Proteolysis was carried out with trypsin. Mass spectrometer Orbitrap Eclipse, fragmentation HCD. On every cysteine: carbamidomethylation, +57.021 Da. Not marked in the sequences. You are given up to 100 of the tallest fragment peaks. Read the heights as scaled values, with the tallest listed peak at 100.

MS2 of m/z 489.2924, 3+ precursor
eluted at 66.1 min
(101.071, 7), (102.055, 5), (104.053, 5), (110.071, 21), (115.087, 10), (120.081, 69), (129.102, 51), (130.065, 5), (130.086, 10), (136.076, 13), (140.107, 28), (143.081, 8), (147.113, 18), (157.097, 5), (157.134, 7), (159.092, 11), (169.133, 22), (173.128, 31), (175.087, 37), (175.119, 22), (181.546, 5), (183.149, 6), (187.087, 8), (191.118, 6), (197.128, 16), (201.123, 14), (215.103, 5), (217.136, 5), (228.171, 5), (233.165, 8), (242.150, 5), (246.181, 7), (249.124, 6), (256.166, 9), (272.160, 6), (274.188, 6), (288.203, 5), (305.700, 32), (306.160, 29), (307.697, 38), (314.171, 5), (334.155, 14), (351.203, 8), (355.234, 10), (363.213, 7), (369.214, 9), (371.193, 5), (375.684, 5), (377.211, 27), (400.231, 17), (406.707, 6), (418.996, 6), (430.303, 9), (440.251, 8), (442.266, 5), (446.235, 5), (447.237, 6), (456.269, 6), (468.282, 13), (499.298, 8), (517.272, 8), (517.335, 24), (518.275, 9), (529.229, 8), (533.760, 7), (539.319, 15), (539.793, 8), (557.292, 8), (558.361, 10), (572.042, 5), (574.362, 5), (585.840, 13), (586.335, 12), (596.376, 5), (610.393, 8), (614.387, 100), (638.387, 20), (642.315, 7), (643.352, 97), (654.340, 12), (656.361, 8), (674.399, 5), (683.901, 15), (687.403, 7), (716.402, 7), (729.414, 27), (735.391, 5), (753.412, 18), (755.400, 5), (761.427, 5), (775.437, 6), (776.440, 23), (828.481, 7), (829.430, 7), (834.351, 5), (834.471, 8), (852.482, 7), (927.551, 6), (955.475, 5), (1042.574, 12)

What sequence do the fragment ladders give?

A precursor at m/z 489.2924 with charge 3+ means a neutral mass of 1464.855 Da.

y ladder, starting at 19.018 for water plus a proton, read from the C-terminus:
y1 147.113: +128.095 = K
y2 246.181: +99.068 = V
y 430.303: +184.122 = a gap that could be A + L/I
y 517.335: +87.032 = S
y 614.387: +97.052 = P
y 729.414: +115.027 = D
y 828.481: +99.067 = V
y 927.551: +99.070 = V
y 1042.574: +115.023 = D
Step from the last y ion to MH+: 423.29 = residues not identified by this step

b ladder from the N-terminus, baseline proton = 1.007:
b2 197.128: +196.121 = a gap that could be P + V
b 539.319: +342.191 = a gap that could be R + W
b 638.387: +99.068 = V
b 852.482: +214.095 = a gap that could be D + V

Across the two ladders, b 197.128 to the complement of y 1042.574: 227.17 = a gap that could be K + V

What the steps support is {196.121}{227.17}DVVDPS{184.122}VK; they leave the rest open.

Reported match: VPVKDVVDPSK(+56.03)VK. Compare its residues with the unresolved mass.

196.121 Da is VP, whose residues add up to 196.121.
227.17 Da is VK, whose residues add up to 227.163.
184.122 Da is K(+56.03), whose residues add up to 184.121.
Its calculated mass is 1464.855 Da, and the precursor gives 1464.855.

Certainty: highly likely, 90%
Peak identities: 147.113 y1, 246.181 y2, 430.303 y3, 517.335 y4, 614.387 y5, 307.697 y5^2, 729.414 y6, 828.481 y7, 927.551 y8, 1042.574 y9, 585.840 y10^2, 683.901 y12^2, 456.269 y12^3, 197.128 b2, 539.319 b5, 638.387 b6, 852.482 b8, 129.102 y1-H2O, 130.086 y1-NH3, 228.171 y2-H2O, 596.376 y5-H2O, 834.471 b8-H2O, 169.133 a2, 610.393 a6, 314.171 int DVV, 351.203 int PSK(+56.03)-H2O, 369.214 int PSK(+56.03), 440.251 int PVKD, 442.266 int VKDV, 468.282 int PSK(+56.03)V